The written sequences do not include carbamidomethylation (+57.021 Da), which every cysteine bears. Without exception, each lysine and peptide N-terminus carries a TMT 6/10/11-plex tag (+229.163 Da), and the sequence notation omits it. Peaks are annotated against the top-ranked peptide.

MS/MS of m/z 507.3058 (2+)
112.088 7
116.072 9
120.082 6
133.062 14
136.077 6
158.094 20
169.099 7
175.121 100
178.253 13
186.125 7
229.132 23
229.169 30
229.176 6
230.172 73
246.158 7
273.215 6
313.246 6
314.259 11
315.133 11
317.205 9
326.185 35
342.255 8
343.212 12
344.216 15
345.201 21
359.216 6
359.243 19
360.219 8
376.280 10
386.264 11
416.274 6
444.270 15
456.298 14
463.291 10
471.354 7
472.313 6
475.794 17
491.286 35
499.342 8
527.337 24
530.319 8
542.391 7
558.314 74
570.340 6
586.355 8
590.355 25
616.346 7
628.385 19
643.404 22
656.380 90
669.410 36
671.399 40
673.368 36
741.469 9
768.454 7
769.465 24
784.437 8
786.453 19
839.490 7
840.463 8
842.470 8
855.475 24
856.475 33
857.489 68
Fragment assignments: 112.088 is R-NH3 immonium; 158.094 is y1-NH3; 175.121 is y1; 229.132 is y2-NH3; 230.172 is intact tag; 246.158 is y2; 317.205 is a1; 326.185 is y3-NH3; 343.212 is y3; 345.201 is b1; 416.274 is a2; 444.270 is b2; 456.298 is y4; 530.319 is a3; 558.314 is b3; 570.340 is y5; 643.404 is a4; 669.410 is y6; 671.399 is b4; 768.454 is b5; 839.490 is b6
Likeliest peptide: DVNLPAR
Match confidence: confident, 99%
Modified residues: only the fixed ones
Theoretical neutral mass: 1012.5868 Da
Mass error: +10.1 ppm
Backbone bonds with an ion: 6 of 6
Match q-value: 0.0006
Measured neutral mass: 1012.597 Da

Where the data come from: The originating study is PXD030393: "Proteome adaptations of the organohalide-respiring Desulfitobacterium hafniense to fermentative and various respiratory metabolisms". Organism of origin: Desulfitobacterium hafniense DCB-2. The sample: strain: DCB-2; material: cells; extract: OFF-Gel peptide fraction; fraction: 06. Enzyme: trypsin. Spectra from Orbitrap Fusion Lumos, fragmentation method HCD.